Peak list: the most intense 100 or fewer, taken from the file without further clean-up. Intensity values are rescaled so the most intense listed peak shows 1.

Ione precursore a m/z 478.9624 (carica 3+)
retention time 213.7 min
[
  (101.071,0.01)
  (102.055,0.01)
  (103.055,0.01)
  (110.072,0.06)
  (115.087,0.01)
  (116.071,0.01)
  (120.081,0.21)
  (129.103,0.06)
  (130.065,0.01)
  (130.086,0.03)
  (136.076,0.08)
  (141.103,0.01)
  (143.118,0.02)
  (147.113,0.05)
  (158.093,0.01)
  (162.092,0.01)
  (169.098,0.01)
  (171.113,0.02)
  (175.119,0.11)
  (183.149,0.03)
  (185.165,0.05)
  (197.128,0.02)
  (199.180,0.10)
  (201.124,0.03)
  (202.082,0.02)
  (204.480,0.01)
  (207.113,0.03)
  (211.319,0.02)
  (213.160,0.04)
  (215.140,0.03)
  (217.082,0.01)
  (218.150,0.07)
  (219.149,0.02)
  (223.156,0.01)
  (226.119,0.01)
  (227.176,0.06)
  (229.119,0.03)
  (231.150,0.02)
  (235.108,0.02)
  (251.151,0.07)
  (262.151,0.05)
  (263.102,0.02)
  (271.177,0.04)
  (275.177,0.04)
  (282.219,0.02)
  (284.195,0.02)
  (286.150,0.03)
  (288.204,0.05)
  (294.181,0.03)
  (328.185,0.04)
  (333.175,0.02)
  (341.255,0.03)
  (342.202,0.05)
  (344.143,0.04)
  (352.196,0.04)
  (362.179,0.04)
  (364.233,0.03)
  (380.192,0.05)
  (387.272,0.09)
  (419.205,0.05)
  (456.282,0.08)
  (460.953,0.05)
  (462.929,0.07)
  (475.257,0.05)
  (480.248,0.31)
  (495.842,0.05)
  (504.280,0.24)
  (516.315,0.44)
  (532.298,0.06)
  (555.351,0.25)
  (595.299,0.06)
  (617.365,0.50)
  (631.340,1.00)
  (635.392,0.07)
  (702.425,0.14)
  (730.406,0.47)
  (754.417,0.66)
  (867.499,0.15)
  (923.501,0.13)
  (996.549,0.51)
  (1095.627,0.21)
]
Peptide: LLLVEIHLIESR
Probability: 99%
Modified residues: none; Chemical formula: C66H115N17O18; Calculated mass: 1433.8606 Da; Error: +3.3 ppm; Matched intensity: 37%; Taxon: Toxoplasma gondii; Measured neutral mass: 1433.865 Da
Fragment matches: 175.119 = y1 +R, 262.151 = y2 +S, 504.280 = y4 +IE, 617.365 = y5 +L, 754.417 = y6 +H, 867.499 = y7 +I, 996.549 = y8 +E, 1095.627 = y9 +V, 227.176 = b2 +LL, 158.093 = y1-NH3, 199.180 = a2, 342.202 = int(LVE), 364.233 = int(IHL), 380.192 = int(EIH), 102.055 = immonium E, 110.072 = immonium H
Probable co-eluting peptide: KVLDVFVDEVLR [z=3] - 288.204 = y2, 341.255 = b3, 387.272 = y3, 456.282 = b4, 516.315 = y4, 555.351 = b5, 631.340 = y5, 730.406 = y6

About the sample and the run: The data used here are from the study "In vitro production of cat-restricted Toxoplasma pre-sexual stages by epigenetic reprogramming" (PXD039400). Species listed for the study: Homo sapiens and Toxoplasma gondii RH. Recorded for this sample: strain: RH AP2XII-1 mAID / AP2XI-2 mAID; material: infected human foreskin fibroblast cells; genotype: AP2XII-1 and AP2XI-2 conditional double knockdown (auxin-inducible degron); treatment: indole-3-acetic acid (AP2 depletion); time: 48 h; medium: DMEM with 10% fetal bovine serum. Proteins were subjected to digestion with trypsin. Data were collected on Q Exactive HF.